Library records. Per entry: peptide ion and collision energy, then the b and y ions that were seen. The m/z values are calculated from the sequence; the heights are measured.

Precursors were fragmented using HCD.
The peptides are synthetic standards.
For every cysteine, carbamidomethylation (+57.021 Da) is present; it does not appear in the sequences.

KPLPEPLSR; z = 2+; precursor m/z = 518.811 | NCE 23
175.119 (5) y1
226.155 (16) b2
339.239 (39) b3
349.695 (15) y6^2
406.237 (4) y7^2
454.764 (45) y8^2
472.288 (13) y4
565.334 (10) b5
698.383 (100) y6
811.467 (36) y7
908.520 (58) y8

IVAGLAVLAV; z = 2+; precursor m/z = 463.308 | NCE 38
118.086 (100) y1
189.123 (93) y2
213.160 (51) b2
284.197 (38) b3
341.218 (39) b4
525.340 (79) b6
624.408 (41) b7

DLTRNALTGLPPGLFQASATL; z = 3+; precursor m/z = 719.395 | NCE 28
132.102 (44) y1
229.118 (21) b2
233.150 (47) y2
330.166 (5) b3
443.243 (6) b8^2
471.754 (17) b9^2
528.296 (13) b10^2
576.822 (5) b11^2
590.314 (5) y6
671.347 (8) b6
710.401 (24) b14^2
784.431 (9) b7
883.483 (9) b17^2
885.479 (5) b8
907.488 (10) y9
942.500 (56) b9
962.518 (5) b19^2
964.534 (15) y19^2
1004.541 (9) y10
1013.042 (13) b20^2
1055.584 (100) b10
1101.594 (38) y11

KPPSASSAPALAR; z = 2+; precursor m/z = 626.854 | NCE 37
175.119 (9) y1
226.155 (10) b2
246.156 (1) y2
430.277 (1) y4
481.277 (1) b5
514.280 (21) y11^2
527.330 (14) y5
562.807 (100) y12^2
598.367 (6) y6
685.399 (9) y7
726.378 (1) b8
772.431 (16) y8
843.468 (14) y9
894.468 (1) b10
930.500 (28) y10
1027.553 (86) y11
1078.589 (1) b12
1124.606 (8) y12

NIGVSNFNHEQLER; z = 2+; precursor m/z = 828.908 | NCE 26
175.119 (14) y1
228.134 (36) b2
285.156 (39) b3
304.162 (8) y2
384.224 (15) b4
417.246 (8) y3
471.256 (4) b5
536.762 (2) y8^2
545.304 (13) y4
585.299 (2) b6
593.784 (5) y9^2
637.300 (29) y10^2
674.347 (16) y5
686.834 (12) y11^2
715.345 (100) y12^2
732.367 (4) b7
771.887 (25) y13^2
811.406 (30) y6
846.410 (1) b8
925.449 (21) y7
983.469 (4) b9
1072.517 (16) y8
1112.512 (5) b10
1186.560 (16) y9
1240.571 (3) b11
1273.592 (57) y10
1353.655 (2) b12
1372.660 (8) y11
1429.682 (37) y12
1482.697 (6) b13